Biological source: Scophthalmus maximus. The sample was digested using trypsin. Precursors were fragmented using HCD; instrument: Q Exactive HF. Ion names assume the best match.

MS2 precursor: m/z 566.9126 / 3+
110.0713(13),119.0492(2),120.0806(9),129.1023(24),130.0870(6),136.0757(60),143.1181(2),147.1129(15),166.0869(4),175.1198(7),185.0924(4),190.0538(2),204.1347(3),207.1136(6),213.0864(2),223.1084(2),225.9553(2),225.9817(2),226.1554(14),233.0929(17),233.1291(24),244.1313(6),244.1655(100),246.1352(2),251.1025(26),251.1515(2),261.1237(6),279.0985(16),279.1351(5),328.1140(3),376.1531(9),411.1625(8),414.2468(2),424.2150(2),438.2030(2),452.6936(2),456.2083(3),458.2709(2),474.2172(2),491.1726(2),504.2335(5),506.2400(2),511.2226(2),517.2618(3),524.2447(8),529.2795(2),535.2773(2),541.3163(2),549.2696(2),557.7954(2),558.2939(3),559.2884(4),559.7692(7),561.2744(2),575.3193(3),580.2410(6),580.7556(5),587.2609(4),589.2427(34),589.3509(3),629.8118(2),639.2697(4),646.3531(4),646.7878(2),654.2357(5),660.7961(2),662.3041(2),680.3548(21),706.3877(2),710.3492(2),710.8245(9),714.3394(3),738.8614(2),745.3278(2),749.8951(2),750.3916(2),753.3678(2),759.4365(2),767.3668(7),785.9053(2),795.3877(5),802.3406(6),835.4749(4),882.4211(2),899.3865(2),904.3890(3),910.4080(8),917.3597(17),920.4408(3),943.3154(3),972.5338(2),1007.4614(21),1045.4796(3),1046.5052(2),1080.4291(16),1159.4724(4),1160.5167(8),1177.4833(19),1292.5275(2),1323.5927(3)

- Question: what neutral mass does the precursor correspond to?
  1697.716 Da, the result of (m/z minus 1.00728) times 3.

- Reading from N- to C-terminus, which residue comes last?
  Lysine, K.

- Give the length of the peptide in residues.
  It has 14 residues.

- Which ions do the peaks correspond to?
  147.1129 = y1, 244.1655 = y2, 517.2618 = y5, 882.4211 = y8, 1045.4796 = y9, 1160.5167 = y10, 580.7556 = y10++, 1323.5927 = y11, 662.3041 = y11++, 710.8245 = y12++, 474.2172 = y12+++, 279.0985 = b2, 376.1531 = b3, 654.2357 = b5, 129.1023 = y1-H2O, 130.0870 = y1-NH3, 226.1554 = y2-H2O, 750.3916 = y7-NH3, 251.1025 = a2, 411.1625 = int. HTGD, 110.0713 = immonium H, 136.0757 = immonium Y

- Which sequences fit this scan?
  1. YDPYDYDLHTGDPK, confident